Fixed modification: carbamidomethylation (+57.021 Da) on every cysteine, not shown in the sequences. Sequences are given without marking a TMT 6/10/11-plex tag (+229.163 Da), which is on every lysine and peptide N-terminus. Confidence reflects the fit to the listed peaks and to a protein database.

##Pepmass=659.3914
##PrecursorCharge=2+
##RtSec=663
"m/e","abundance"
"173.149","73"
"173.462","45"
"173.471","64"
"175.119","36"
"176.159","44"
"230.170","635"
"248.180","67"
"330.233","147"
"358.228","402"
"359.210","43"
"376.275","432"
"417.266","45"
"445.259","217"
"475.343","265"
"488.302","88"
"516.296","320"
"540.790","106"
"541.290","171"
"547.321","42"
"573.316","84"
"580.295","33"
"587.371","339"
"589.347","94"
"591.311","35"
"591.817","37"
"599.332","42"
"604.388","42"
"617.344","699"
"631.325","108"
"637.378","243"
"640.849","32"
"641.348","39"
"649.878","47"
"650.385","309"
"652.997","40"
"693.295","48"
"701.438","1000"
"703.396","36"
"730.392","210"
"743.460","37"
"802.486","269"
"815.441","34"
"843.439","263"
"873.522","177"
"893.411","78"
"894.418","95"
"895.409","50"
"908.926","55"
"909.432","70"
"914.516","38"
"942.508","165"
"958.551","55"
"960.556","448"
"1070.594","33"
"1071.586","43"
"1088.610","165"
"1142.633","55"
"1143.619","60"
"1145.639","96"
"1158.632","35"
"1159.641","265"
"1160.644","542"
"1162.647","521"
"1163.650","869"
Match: QSATPEVK 99%
Elemental formula: C52[13C]8H102N12[15N]2O18
Calculated monoisotopic mass: 1316.7706 Da
Protein: Glutathione S-transferase kappa (CTHT_0002970, G0RZH4)
Protein positions: 157-164
Measured neutral mass: 1316.768 Da
Fragment annotation: y1 +K (376.275), y2 +V (475.343), y3 +E (604.388), y4 +P (701.438), y5 +T (802.486), y6 +A (873.522), y7 +S (960.556), b1 +Q (358.228), b2 +S (445.259), b3 +A (516.296), b4 +T (617.344), b6 +PE (843.439), b7 +V (942.508), b4-H2O (599.332), a1 (330.233), a2 (417.266), a3 (488.302), a4 (589.347), a6 (815.441), a7 (914.516), precursor-H2O^2+ (650.385), tag ion (230.170)

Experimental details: The specimen is from Thermochaetoides thermophila. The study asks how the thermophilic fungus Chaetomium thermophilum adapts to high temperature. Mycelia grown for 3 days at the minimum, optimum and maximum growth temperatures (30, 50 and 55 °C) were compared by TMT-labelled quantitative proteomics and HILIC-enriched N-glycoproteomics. Recorded for this sample: strain: CGMCC 3.17990; material: mycelium; medium: CCM medium; time: 3 days growth; temperature: 30, 50 and 55 °C mixed in one TMT set; fraction: 14. The protease used was trypsin. MS instrument: Q Exactive Plus | fragmentation: HCD.